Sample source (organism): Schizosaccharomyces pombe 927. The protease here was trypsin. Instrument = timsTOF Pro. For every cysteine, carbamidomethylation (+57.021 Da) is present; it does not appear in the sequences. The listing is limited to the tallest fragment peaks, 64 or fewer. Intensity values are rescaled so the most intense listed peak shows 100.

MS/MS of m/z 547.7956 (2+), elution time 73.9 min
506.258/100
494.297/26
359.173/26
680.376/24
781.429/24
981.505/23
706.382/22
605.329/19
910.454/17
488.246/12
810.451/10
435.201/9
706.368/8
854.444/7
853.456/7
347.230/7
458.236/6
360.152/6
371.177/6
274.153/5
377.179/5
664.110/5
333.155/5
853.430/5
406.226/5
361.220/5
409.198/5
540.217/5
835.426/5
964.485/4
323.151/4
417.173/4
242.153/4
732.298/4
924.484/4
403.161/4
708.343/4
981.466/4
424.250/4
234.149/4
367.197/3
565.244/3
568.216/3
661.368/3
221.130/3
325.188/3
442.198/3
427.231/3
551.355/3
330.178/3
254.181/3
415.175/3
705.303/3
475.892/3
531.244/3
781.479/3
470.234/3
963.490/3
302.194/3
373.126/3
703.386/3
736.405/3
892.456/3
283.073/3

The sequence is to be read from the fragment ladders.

The precursor has m/z 547.7956 and charge 2+, which gives a neutral mass of 1093.577 Da.

Stepping through the y ions from the C-terminus, beginning from water plus a proton (19.018):
y? 506.258: +487.240 = a gap, left open
y? 605.329: +99.071 = V
y? 706.382: +101.053 = T
y? 853.456: +147.074 = F
y? 924.484: +71.028 = A
y? 981.505: +57.021 = G
Last y ion to MH+: 113.08 = L/I

Result: LGAFTV[487.240], incomplete where a mass is shown. L stands for leucine or isoleucine, which have the same mass.

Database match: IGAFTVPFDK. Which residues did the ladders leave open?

487.240 = PFDK (calculated 487.243)
Its calculated mass is 1093.581 Da, and the precursor gives 1093.577.

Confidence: 99%
Annotated peaks:
b3	242.153
y7++	427.231
y4-H2O	488.246
y4	506.258
y5	605.329
y6	706.382
y7-H2O	835.426
y7	853.456
y8	924.484
y9-H2O	963.490
y9-NH3	964.485
y9	981.505